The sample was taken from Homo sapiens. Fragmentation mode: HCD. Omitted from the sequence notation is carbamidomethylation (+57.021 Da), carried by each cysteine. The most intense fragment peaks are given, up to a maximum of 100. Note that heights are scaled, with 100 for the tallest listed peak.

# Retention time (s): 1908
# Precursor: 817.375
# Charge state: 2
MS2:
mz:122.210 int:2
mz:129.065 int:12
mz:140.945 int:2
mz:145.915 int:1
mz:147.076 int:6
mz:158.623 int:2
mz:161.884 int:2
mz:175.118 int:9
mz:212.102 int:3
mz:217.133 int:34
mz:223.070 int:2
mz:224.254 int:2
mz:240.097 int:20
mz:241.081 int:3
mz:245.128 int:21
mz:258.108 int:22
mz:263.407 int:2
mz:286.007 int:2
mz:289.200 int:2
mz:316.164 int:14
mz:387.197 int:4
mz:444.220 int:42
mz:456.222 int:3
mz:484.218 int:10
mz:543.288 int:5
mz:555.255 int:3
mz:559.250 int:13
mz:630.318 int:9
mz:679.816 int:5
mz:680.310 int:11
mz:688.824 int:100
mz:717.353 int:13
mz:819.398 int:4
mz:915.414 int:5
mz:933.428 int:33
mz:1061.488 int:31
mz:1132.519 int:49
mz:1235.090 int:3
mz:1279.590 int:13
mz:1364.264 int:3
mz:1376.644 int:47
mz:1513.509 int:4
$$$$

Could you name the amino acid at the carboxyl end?
Arginine (R).

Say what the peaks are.
y13(2+) 688.824
y11 1132.519
y13 1376.644
y4 444.220
internal PF-CO 217.133
y9 933.428
y10 1061.488
b2 258.108
internal PF 245.128
b2-H2O 240.097
internal PFA 316.164
internal PFAQD 559.250
y7 717.353
y12 1279.590
y13-NH3(2+) 680.310
b4-H2O 484.218
y6 630.318
y1 175.118
y5 543.288
y13-H2O(2+) 679.816
y9-H2O 915.414
y3 387.197
b5-H2O 555.255
b2-NH3 241.081

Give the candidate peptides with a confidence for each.
EQPFAQDTSSVGPDR
Probability correct: 99%